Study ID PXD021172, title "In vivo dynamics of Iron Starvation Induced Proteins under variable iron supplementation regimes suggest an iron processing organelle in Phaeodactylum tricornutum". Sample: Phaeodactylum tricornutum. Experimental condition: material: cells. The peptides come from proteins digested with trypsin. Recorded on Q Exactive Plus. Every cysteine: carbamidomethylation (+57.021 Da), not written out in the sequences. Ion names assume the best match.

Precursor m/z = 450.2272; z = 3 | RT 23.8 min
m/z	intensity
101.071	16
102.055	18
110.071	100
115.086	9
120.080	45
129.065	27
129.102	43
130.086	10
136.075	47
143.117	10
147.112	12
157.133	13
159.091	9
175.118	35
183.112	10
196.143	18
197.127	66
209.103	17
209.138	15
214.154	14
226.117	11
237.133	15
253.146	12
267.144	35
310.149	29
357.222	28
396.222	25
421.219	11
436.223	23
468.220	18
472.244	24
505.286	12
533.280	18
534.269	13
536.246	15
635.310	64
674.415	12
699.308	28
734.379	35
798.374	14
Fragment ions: {"a1": 101.071, "immonium H": 110.071, "immonium Y": 136.075, "y1": 175.118, "a2": 214.154, "b5-18^2": 267.144, "internal-TAH": 310.149, "y3-64": 357.222, "b4-18": 396.222, "y3": 421.219, "y7-64^2": 436.223, "y7^2": 468.220, "y4-64": 472.244, "b5-18": 533.280, "y4": 536.246, "y5-64": 635.310, "y5": 699.308, "y6-64": 734.379, "y6": 798.374}
Candidate peptides:
1. QITAHVYDVM[+15.9949]R 0.99
Molecular formula: C58H93N17O18S; Precursor mass error: -0.6 ppm; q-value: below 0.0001; Organism: Phaeodactylum tricornutum; Order not shown by the fragments: Q1-A4, V9-M10